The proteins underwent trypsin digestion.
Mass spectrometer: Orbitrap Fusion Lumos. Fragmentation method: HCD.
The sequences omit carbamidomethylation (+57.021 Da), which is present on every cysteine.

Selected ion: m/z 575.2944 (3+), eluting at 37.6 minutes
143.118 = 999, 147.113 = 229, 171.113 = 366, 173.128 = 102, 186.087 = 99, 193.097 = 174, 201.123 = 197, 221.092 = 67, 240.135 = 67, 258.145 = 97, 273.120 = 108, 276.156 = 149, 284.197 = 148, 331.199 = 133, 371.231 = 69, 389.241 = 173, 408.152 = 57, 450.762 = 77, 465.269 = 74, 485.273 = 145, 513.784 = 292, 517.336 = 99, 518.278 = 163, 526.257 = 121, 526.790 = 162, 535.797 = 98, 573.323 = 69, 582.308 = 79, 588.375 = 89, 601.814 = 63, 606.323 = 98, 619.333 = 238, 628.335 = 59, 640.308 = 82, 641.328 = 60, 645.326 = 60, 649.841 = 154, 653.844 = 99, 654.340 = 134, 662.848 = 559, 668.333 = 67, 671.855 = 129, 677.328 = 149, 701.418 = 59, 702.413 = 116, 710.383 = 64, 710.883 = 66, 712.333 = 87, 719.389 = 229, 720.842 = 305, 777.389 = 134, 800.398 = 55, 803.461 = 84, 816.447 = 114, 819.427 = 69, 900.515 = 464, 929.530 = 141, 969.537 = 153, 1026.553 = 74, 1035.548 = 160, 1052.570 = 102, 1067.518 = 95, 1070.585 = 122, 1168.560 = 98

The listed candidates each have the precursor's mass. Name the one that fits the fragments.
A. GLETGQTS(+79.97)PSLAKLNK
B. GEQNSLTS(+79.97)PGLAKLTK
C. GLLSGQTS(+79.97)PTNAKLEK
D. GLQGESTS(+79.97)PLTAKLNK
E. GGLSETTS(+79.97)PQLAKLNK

GLLSGQTS(+79.97)PTNAKLEK (C). The b and y ion matches total 3 for A, 1 for B, 17 for C, 3 for D and 1 for E.

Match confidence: 99%
Fragment assignments: {"143.118": "a2", "147.113": "y1", "171.113": "b2", "173.128": "LS-CO internal", "186.087": "GQ internal", "201.123": "LS internal", "258.145": "y2-H2O", "273.120": "SGQ internal", "276.156": "y2", "284.197": "b3", "371.231": "b4", "389.241": "y3", "450.762": "y8++", "485.273": "y9-H3PO4++", "517.336": "y4", "535.797": "y10-H3PO4++", "588.375": "y5", "619.333": "b13-H3PO4++", "628.335": "y12-H3PO4++", "640.308": "y11-NH3++", "671.855": "y13-H3PO4++", "677.328": "y12++", "702.413": "y6", "712.333": "y13-NH3++", "720.842": "y13++", "777.389": "y14++", "803.461": "y7", "900.515": "y8", "969.537": "y9-H3PO4", "1067.518": "y9", "1070.585": "y10-H3PO4", "1168.560": "y10"}